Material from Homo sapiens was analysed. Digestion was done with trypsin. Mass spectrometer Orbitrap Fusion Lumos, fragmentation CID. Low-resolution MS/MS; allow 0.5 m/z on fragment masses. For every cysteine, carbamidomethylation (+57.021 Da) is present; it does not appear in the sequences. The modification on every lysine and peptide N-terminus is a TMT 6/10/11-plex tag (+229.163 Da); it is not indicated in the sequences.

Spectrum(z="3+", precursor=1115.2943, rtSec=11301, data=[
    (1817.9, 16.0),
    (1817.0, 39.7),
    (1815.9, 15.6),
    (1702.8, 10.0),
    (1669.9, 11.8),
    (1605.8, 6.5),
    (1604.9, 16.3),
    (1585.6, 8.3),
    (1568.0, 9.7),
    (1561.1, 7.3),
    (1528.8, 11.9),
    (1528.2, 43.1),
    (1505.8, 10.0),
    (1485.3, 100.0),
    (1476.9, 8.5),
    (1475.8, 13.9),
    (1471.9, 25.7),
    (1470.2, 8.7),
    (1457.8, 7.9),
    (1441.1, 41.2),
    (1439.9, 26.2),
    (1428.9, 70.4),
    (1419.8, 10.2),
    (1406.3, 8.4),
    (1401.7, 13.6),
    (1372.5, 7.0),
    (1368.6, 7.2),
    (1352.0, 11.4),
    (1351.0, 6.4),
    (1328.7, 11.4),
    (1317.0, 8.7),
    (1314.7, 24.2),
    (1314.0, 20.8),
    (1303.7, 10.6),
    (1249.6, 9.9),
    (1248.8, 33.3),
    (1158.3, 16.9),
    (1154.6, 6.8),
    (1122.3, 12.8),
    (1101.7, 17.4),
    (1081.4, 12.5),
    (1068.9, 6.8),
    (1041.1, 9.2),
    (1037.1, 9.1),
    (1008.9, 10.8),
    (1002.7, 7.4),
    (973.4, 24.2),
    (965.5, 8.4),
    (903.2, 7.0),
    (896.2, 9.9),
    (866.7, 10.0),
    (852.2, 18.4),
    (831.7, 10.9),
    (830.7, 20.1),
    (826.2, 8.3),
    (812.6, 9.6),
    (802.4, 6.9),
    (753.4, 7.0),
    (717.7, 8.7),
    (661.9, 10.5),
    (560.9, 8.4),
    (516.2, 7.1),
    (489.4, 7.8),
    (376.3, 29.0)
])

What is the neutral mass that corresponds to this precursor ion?
With 1.00728 as the proton mass, (m/z − 1.00728) × 3 = 3342.861 Da.

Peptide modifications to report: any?
No reportable modification.

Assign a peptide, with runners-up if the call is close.
1. VSLNNNPVSWVQTFGAEGLASLLDILK - confident, 99%

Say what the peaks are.
- 376.3: y1
- 489.4: y2
- 516.2: y7 2+
- 826.2: b13-H2O 2+
- 830.7: y5
- 831.7: y5 13C
- 1002.7: y17 2+
- 1037.1: b17 2+
- 1101.7: y8
- 1122.3: b19 2+
- 1154.6: b9
- 1248.8: b22-H2O 2+
- 1314.7: b23 2+
- 1471.9: y12
- 1475.8: b26-H2O 2+
- 1528.8: y13
- 1815.9: b14